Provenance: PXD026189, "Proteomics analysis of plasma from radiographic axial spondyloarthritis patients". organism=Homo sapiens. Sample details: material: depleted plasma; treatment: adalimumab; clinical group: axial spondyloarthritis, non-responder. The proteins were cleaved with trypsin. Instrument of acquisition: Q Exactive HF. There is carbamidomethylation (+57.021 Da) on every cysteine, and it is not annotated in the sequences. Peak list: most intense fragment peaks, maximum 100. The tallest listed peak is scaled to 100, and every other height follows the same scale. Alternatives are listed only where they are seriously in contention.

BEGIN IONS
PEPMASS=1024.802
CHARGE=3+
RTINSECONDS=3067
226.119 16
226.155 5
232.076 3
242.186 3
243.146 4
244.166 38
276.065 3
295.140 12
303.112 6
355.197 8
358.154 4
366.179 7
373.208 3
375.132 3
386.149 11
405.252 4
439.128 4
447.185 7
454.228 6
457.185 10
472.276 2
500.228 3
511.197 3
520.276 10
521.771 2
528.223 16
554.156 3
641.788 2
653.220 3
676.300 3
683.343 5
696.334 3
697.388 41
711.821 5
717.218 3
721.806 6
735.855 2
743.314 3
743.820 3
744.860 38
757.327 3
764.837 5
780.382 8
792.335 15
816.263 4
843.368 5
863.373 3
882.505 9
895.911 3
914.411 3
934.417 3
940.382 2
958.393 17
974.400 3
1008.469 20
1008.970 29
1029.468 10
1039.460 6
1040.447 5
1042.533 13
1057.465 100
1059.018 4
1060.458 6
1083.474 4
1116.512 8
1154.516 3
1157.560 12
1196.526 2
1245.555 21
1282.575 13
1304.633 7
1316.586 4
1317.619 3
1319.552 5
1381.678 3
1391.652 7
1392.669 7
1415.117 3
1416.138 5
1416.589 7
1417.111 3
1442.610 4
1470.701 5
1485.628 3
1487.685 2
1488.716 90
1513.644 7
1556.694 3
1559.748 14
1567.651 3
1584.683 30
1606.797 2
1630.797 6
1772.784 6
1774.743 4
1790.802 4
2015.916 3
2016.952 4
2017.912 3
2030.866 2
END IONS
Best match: KLYDYCDVPQCAAPSFDCGKPQVEPK
Probability correct: 99%
Close rivals: none
Formula: C134H202N34O43S3; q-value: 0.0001; Protein match: Plasminogen (PLG, P00747); Protein positions: 550-575; Neutral mass: 3071.384 Da; Residues the ladder does not order: K1-L2, G19-K20, P21-Q22, P25-K26
Peak assignments:
- y2, 244.166
- y3, 373.208
- y4, 472.276
- y6, 697.388
- y8, 882.505
- y9, 1042.533
- y9++, 521.771
- y10, 1157.560
- y11, 1304.633
- y12, 1391.652
- y12++, 696.334
- y13, 1488.716
- y13++, 744.860
- y14, 1559.748
- y14++, 780.382
- y15, 1630.797
- y16, 1790.802
- y16++, 895.911
- y18, 2015.916
- y18++, 1008.469
- b2, 242.186
- b3, 405.252
- b4, 520.276
- b5, 683.343
- b6, 843.368
- b7, 958.393
- b8, 1057.465
- b9, 1154.516
- b10, 1282.575
- b10++, 641.788
- b11, 1442.610
- b11++, 721.806
- b12, 1513.644
- b12++, 757.327
- b13, 1584.683
- b17, 2030.866
- b24++, 1415.117
- y2-H2O, 226.155
- y3-H2O, 355.197
- y13-H2O, 1470.701
- y13-H2O++, 735.855
- b7-H2O, 940.382
- b8-H2O, 1039.460
- b8-NH3, 1040.447
- b13-NH3, 1567.651
- a8, 1029.468
- a13, 1556.694
- PQ internal, 226.119
- CA internal, 232.076
- CD internal, 276.065
- CAA internal, 303.112
- CDV internal, 375.132
- PQC internal, 386.149
- DYC internal, 439.128
- PSFD internal, 447.185
- PQVE internal, 454.228
- PQCA internal, 457.185
- PQCAA internal, 528.223
- DYCD internal, 554.156
- y18++ iso1, 1008.970